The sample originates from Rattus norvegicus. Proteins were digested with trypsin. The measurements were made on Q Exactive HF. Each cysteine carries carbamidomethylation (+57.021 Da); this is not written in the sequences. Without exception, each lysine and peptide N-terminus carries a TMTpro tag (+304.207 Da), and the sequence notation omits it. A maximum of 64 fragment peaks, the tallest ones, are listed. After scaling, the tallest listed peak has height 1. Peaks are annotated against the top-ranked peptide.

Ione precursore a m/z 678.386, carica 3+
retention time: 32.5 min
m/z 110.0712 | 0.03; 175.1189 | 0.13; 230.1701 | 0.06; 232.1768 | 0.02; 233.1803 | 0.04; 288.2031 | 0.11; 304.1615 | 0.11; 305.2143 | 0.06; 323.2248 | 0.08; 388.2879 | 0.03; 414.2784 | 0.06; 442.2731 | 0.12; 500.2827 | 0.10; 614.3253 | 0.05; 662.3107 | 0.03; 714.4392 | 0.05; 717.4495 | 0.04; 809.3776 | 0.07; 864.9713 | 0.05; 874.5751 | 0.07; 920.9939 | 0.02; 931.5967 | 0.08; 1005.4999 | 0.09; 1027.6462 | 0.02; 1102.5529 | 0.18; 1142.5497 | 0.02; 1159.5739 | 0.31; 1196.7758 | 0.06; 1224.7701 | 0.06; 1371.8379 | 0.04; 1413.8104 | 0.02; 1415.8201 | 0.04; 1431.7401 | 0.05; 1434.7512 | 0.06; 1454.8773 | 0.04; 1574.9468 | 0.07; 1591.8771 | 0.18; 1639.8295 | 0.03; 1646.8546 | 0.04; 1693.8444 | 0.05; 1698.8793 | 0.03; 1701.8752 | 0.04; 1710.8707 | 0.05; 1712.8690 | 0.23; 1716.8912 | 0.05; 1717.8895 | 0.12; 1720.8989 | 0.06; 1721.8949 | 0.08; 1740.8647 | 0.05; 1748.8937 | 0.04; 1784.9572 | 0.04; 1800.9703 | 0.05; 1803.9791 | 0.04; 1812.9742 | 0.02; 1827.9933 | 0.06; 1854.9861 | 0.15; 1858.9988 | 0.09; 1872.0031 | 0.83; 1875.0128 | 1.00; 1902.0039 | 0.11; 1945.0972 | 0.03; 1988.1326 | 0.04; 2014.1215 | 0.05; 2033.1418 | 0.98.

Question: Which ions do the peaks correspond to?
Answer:
110.0712  immonium H
175.1189  y1
304.1615  y2
305.2143  cleaved tag
414.2784  a1
442.2731  b1
662.3107  y5
809.3776  y6
874.5751  b2
931.5967  b3
1005.4999  y8
1102.5529  y9
1142.5497  y10-NH3
1159.5739  y10
1196.7758  a6
1224.7701  b6
1371.8379  b7
1454.8773  b8-H2O
1591.8771  y11
2033.1418  prec

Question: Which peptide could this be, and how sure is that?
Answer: HKGPPVFTQEER, probability 99%